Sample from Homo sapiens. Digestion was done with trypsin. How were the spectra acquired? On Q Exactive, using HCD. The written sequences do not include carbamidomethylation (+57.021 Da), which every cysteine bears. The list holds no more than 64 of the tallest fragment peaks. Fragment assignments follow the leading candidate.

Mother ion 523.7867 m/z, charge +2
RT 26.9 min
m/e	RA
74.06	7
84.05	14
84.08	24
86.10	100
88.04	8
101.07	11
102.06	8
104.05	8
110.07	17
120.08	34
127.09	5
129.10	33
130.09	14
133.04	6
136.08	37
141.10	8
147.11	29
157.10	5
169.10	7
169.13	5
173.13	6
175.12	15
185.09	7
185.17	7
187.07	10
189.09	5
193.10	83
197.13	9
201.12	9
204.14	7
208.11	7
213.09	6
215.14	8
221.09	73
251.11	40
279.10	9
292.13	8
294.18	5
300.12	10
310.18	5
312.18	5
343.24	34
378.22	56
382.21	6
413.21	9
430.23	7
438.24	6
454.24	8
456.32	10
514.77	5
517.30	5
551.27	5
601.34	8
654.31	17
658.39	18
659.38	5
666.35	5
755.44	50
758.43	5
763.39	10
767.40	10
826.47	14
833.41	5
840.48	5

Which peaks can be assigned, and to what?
{"147.11": "y1 +K", "343.24": "y3 +PV", "456.32": "y4 +L", "658.39": "y6 +SD", "755.44": "y7 +P", "378.22": "y7(2+)", "826.47": "y8 +A", "221.09": "b2 +GY", "292.13": "b3 +A", "129.10": "y1-18", "130.09": "y1-17", "193.10": "a2", "514.77": "parent-18(2+)", "141.10": "internal AP-28", "157.10": "internal PS-28", "169.10": "internal AP", "185.09": "internal PS", "197.13": "internal PV", "300.12": "internal PSD", "413.21": "internal PSDL", "84.08": "immonium K-17", "86.10": "immonium L/I", "88.04": "immonium D", "136.08": "immonium Y"}

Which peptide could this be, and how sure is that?
GYAPSDLPVK
P(correct): 99%

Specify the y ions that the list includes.
y1, y3, y4, y6, y7 and y8.